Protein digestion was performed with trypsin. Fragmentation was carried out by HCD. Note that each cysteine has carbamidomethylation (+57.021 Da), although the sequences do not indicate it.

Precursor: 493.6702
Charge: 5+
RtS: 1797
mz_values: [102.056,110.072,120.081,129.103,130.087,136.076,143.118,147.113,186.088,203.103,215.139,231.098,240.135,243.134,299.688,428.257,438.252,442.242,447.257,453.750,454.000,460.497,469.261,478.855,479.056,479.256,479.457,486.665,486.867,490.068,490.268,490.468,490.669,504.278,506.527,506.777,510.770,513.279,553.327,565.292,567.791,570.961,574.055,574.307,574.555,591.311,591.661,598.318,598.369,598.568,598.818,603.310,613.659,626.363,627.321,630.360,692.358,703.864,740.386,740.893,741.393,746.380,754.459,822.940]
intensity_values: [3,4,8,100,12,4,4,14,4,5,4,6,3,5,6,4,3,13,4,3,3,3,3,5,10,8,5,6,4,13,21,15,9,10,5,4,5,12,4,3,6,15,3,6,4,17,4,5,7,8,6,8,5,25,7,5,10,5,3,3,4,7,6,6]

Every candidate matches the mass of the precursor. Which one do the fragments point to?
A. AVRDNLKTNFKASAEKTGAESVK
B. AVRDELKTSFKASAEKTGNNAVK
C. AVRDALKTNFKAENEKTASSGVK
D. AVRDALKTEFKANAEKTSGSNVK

D, AVRDALKTEFKANAEKTSGSNVK. Compare the matched b and y ions: 4 for A, 4 for B, 12 for C and 20 for D.

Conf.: confident, 99%
Interpreted peaks: y1 147.113, y4 447.257, y5 504.278, y6 591.311, y7 692.358, y10^2 510.770, y11^2 567.791, y12^2 603.310, y14^2 740.893, y16^3 570.961, y17^3 613.659, b4 442.242, b5 513.279, b6 626.363, b7 754.459, b8^2 428.257, b11^2 630.360, b15^2 822.940, b16^3 591.661, b21^3 740.386, y1-H2O 129.103, y1-NH3 130.087, a2 143.118, a6 598.369, precursor-H2O^5 490.068, precursor-NH3^5 490.268, internal AN 186.088, internal TE-CO 203.103, internal TE 231.098, Imm-E 102.056, Imm-F 120.081, precursor-NH3^5+i 490.468, precursor-NH3^5+2i 490.669, y14^2+i 741.393